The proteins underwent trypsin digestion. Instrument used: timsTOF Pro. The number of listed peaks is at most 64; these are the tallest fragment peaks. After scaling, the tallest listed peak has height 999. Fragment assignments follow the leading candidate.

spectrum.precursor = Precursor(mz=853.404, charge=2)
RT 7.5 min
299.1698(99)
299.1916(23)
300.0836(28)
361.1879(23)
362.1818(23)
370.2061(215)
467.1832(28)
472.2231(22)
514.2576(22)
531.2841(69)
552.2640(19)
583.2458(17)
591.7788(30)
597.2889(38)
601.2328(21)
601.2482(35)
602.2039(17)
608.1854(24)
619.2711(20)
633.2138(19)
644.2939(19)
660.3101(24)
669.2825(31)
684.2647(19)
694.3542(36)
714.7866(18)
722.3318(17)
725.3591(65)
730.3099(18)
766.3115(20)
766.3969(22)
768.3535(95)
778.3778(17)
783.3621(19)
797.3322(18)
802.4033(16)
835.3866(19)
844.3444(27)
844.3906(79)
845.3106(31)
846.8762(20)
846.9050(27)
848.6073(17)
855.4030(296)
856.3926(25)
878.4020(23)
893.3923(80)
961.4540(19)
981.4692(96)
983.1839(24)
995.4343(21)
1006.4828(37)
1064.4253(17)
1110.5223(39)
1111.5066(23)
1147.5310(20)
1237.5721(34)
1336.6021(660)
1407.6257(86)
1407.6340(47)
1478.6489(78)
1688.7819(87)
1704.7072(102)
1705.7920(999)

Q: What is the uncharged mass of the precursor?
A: The calculation (m/z − 1.00728) × 2 returns 1704.793 Da.

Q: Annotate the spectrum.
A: 361.1879 y3, 531.2841 y5, 694.3542 y6, 981.4692 y9, 1110.5223 y10, 1336.6021 y12, 1407.6340 y13, 1478.6489 y14, 768.3535 y15^2+, 299.1698 b3, 370.2061 b4, 725.3591 b7, 514.2576 y5-NH3, 835.3866 y8-NH3, 844.3906 precursor-H2O^2+

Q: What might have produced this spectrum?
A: [+57.0215]-LGAAPEEESAYVAGER (prob. 0.90)